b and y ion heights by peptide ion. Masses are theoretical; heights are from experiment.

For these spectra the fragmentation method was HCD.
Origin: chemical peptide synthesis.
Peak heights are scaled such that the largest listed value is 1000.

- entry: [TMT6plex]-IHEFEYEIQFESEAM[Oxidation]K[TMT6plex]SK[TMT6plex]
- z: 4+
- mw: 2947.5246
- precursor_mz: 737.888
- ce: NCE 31
       m/e          I        Ion
   240.660         20       b2^2
   305.182         80       b3^2
   343.254         30         b1
   376.276         60         y1
   378.716        110       b4^2
   410.786         50       y3^2
   443.237        500       b5^2
   463.308         50         y2
   480.313         60         b2
   484.304         70       y4^2
   519.823        140       y5^2
   524.769        310       b6^2
   584.344         80       y6^2
   589.290       1000       b7^2
   609.356        120         b3
   627.860        340       y7^2
   645.832        180       b8^2
   692.381        420       y8^2
   709.861        150       b9^2
   756.424         90         b4
   765.916        780       y9^2
   783.396         30      b10^2
   829.945        490      y10^2
   847.917         20      b11^2
   885.467        240         b5
   886.487        290      y11^2
   951.008         80      y12^2
  1032.540         50      y13^2
  1048.530         80         b6
  1097.061         20      y14^2
  1177.573        280         b7
  1290.657        120         b8
  1418.715         30         b9
//

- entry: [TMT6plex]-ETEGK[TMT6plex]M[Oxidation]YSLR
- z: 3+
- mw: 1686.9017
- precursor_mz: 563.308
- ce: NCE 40
       m/e          I        Ion
   175.119       1000         y1
   288.203        110         y2
   359.213        341         b1
   375.235         66         y3
   460.260        143         b2
   502.295        549       b5^2
   538.298        132         y4
   575.813        110       b6^2
   589.303        198         b3
   646.325        110         b4
   657.344         55       b7^2
   665.355         33       y9^2
   700.860         33       b8^2
   757.402         44       b9^2
  1313.681        165         b7
//

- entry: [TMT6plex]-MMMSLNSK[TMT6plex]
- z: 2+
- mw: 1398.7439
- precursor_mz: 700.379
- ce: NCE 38
       m/e          I        Ion
   361.211       1000         b1
   376.276        430         y1
   463.308        410         y2
   492.251        750         b2
   577.351        420         y3
   623.292        380         b3
   690.435        200         y4
   710.324        420         b4
   777.467        290         y5
   823.408        150         b5
   908.507        190         y6
   937.451        160         b6
  1024.483         50         b7
  1039.548        240         y7
//

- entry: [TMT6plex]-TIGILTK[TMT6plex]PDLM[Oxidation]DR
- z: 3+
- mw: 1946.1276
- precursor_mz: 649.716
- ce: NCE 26
       m/e          I        Ion
   175.119        348         y1
   331.218         43         b1
   444.302         43         b2
   550.265        435         y4
   593.402        565       b7^2
   610.829         43       y8^2
   614.407         87         b4
   667.371         43       y9^2
   699.442       1000       b9^2
   752.424         43      y11^2
   755.984         87      b10^2
   762.345        130         y6
   808.966         87      y12^2
   829.502         43      b11^2
   887.015        478      b12^2
//

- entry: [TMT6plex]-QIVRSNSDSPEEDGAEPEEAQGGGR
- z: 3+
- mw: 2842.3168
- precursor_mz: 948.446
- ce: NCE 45
       m/e          I        Ion
   175.119        240         y1
   232.140         40         y2
   289.162         80         y3
   346.183        210         y4
   358.229        540         b1
   363.745         70       b4^2
   407.261         20       b5^2
   464.282         40       b6^2
   471.313        510         b2
   474.242        120         y5
   507.798         40       b7^2
   545.279        490         y6
   565.312        920       b8^2
   570.381        320         b3
   608.828        110       b9^2
   674.322        350         y7
   721.875        180      b11^2
   726.482         30         b4
   786.397        100      b12^2
   803.364        130         y8
   813.514         30         b5
   843.910        180      b13^2
   872.421        180      b14^2
   900.417       1000         y9
   907.940         30      b15^2
   927.557         20         b6
  1014.589         20         b7
  1029.460        100        y10
  1100.497         70        y11
  1129.616        370         b8
  1157.518        500        y12
  1216.648         60         b9
  1272.545        100        y13
  1401.588         30        y14
  1530.630         40        y15
  1627.683         20        y16
  1714.715         20        y17
//